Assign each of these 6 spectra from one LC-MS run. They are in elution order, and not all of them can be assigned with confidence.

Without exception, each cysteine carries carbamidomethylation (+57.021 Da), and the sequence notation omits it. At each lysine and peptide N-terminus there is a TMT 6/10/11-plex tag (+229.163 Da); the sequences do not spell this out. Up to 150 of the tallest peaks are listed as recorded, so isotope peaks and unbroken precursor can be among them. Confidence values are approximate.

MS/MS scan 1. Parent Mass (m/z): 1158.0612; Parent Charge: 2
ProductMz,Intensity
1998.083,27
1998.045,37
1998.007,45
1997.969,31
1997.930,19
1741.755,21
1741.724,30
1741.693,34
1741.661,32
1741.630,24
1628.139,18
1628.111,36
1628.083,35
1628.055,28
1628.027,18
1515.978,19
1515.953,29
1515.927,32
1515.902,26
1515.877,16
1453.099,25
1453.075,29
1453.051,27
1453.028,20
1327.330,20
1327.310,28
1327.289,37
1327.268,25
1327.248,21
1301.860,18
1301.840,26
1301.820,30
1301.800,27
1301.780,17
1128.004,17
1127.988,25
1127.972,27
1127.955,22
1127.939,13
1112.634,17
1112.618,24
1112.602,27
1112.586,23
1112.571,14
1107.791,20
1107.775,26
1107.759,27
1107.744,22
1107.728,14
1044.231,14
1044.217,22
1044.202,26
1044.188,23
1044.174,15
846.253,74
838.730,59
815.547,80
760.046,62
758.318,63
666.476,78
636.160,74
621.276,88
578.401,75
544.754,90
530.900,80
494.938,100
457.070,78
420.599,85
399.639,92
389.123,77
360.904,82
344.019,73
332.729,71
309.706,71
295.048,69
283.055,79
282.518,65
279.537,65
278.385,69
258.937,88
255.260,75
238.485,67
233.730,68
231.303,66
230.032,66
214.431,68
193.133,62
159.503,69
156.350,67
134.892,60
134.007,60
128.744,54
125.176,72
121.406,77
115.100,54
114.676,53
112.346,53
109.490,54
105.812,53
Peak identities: nothing assigned
Top candidate: not identified

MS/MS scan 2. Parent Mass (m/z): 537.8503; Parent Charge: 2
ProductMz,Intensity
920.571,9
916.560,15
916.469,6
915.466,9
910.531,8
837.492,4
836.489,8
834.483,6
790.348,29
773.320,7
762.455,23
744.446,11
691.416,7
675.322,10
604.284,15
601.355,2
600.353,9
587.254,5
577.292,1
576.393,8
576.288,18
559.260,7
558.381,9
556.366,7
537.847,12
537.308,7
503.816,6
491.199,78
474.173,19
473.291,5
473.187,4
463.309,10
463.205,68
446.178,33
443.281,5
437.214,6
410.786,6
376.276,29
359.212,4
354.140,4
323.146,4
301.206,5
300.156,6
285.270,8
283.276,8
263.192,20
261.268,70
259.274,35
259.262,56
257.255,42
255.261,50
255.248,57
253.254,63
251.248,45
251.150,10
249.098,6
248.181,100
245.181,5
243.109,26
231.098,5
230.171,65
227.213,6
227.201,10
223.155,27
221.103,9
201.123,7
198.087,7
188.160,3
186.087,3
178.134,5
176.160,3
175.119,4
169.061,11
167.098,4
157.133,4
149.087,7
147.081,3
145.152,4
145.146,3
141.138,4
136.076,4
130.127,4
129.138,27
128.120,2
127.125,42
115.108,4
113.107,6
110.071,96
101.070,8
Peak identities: nothing assigned
Top candidate: no peptide assigned

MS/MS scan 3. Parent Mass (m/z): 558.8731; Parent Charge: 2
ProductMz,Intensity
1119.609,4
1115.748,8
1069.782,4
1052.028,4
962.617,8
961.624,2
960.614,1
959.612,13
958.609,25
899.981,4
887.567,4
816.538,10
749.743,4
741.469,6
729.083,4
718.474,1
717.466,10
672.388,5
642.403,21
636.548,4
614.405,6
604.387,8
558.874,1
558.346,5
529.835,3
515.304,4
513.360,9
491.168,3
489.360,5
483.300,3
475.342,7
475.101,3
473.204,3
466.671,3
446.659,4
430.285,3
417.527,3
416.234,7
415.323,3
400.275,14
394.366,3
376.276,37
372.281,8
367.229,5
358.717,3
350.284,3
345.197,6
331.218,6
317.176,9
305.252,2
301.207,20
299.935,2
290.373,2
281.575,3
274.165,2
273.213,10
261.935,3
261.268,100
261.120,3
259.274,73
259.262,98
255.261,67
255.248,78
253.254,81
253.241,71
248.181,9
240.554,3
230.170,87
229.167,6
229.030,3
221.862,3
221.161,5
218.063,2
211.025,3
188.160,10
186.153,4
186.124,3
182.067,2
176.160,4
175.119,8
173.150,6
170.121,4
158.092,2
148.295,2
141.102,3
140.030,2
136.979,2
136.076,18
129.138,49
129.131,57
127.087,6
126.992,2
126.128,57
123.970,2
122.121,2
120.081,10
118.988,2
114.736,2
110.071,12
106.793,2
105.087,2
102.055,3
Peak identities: nothing assigned
Top candidate: unassigned

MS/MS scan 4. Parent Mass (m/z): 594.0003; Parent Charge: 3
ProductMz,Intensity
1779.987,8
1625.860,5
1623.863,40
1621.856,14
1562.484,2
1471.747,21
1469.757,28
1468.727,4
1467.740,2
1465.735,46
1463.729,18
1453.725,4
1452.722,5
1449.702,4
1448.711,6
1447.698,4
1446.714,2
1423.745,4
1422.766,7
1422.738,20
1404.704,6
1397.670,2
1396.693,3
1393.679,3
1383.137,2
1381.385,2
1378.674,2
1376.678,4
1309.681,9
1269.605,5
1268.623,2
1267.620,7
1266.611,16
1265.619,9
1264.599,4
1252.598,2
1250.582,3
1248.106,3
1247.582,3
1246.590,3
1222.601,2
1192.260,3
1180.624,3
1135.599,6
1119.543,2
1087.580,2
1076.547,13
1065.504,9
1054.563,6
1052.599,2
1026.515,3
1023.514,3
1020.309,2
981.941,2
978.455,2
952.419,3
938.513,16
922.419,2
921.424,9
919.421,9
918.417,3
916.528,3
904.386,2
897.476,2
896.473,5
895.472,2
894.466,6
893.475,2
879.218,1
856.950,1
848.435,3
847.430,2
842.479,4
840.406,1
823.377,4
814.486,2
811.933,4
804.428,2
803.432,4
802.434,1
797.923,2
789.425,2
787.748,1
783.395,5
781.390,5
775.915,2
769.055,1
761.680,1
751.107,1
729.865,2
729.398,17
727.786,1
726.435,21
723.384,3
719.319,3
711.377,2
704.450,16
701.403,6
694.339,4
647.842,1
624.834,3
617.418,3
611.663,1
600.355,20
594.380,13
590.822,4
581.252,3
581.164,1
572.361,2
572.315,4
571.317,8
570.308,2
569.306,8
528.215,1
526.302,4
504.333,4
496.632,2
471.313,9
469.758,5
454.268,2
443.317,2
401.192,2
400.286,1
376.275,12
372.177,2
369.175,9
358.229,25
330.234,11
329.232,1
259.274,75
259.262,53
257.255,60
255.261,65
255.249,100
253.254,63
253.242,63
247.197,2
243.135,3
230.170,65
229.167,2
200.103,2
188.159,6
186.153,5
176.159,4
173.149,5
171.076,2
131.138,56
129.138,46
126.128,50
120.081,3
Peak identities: nothing assigned
Top candidate: not identified

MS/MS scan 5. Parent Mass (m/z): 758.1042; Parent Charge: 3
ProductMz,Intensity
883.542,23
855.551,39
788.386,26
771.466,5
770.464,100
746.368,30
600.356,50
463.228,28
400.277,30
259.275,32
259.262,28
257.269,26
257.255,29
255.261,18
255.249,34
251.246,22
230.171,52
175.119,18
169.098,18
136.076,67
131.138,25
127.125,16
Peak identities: nothing assigned
Top candidate: no confident match

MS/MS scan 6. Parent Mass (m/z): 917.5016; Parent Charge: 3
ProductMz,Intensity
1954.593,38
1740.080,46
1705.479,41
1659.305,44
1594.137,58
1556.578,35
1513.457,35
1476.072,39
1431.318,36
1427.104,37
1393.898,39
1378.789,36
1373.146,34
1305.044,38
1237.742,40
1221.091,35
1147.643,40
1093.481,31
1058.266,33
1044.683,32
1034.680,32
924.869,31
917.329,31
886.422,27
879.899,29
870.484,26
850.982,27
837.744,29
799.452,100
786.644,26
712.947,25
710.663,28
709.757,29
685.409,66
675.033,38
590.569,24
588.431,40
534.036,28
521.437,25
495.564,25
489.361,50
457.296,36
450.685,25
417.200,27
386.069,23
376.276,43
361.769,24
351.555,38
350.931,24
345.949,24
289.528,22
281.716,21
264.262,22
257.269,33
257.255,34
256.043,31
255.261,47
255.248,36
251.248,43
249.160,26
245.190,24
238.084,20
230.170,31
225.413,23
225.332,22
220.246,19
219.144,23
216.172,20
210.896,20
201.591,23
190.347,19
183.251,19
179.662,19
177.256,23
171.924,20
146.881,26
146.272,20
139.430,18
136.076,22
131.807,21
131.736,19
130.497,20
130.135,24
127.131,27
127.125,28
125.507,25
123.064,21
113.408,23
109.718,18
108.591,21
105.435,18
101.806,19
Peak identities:
376.276 → y1
489.361 → y2
588.431 → y3
457.296 → b2
685.409 → b4
799.452 → b5
870.484 → b6
136.076 → imm. Y
230.170 → tag ion
127.125 → reporter
127.131 → reporter
130.135 → reporter
Top candidate: NLLDNAENSLYILSDEEVLK - 0.90
Precursor mass error: +1.4 ppm; Intensity explained: 18%; Backbone bonds with an ion: 7 of 19

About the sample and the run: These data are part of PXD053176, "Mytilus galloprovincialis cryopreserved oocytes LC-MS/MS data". The sample was obtained from Mytilus galloprovincialis. Experimental condition: material: oocytes; multiplexed conditions: seawater control, DMSO 1.5 M, ethylene glycol 1.5 M, each cryoprotectant with flash freezing or monitored slow freezing; fraction: 4. The digestion used trypsin. Spectrometer: LTQ Orbitrap Elite.